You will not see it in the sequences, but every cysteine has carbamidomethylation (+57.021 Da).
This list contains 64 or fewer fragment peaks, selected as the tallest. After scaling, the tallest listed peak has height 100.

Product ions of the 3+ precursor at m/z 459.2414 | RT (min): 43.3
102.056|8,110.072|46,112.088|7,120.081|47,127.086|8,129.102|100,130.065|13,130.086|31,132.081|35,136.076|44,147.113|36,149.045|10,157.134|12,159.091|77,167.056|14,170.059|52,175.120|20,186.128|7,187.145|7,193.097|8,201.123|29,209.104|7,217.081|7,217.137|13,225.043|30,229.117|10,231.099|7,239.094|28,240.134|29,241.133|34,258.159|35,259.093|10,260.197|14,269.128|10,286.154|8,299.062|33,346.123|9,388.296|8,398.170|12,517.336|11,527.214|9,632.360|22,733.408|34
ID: WVEEVTDEKIK
Conf.: high
Molecular formula: C62H98N14O21 | Calculated monoisotopic mass: 1374.7031 Da | Error: -0.5 ppm | Share of listed intensity explained: 40% | Cleavages seen: 7 of 10 | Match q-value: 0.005 | Observed mass: 1374.702 Da | Residues the ladder does not order: W1-V2, E3-V5
Fragment assignments:
102.056 Imm-E
129.102 y1-H2O
130.086 y1-NH3
147.113 y1
159.091 Imm-W
258.159 a2
260.197 y2
286.154 b2
346.123 internal TDE
388.296 y3
517.336 y4
632.360 y5
733.408 y6

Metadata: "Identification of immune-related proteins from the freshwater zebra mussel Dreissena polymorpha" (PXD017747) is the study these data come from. Material from Dreissena polymorpha was analysed. The enzyme used for digestion was trypsin. Data were collected on Q Exactive HF.